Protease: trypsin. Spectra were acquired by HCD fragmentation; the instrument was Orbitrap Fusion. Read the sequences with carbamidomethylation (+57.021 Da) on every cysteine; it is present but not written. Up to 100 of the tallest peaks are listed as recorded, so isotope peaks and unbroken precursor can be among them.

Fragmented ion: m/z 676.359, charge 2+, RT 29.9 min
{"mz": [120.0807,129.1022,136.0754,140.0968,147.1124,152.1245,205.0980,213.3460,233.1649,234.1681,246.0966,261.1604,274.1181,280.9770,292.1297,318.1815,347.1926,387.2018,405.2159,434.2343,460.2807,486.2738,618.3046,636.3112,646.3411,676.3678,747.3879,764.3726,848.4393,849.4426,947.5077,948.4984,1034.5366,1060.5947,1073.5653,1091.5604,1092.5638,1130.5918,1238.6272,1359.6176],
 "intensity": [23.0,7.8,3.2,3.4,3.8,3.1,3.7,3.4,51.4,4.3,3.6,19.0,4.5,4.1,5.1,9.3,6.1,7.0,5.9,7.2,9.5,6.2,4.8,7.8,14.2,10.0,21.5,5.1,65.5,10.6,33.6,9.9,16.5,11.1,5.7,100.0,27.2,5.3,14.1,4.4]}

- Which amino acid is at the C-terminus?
  Lysine, written K.

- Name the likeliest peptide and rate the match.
  LFGSVTTGEIAEK
Posterior probability: 0.99

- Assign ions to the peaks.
  147.1124 -> y1, 347.1926 -> y3, 460.2807 -> y4, 646.3411 -> y6, 747.3879 -> y7, 848.4393 -> y8, 947.5077 -> y9, 1034.5366 -> y10, 1091.5604 -> y11, 1238.6272 -> y12, 261.1604 -> b2, 318.1815 -> b3, 405.2159 -> b4, 129.1022 -> y1-H2O, 387.2018 -> b4-H2O, 486.2738 -> b5-H2O, 233.1649 -> a2, 205.0980 -> int(FG), 274.1181 -> int(FGS-H2O), 292.1297 -> int(FGS), 120.0807 -> imm F, 234.1681 -> a2 M+1, 849.4426 -> y8 M+1, 1092.5638 -> y11 M+1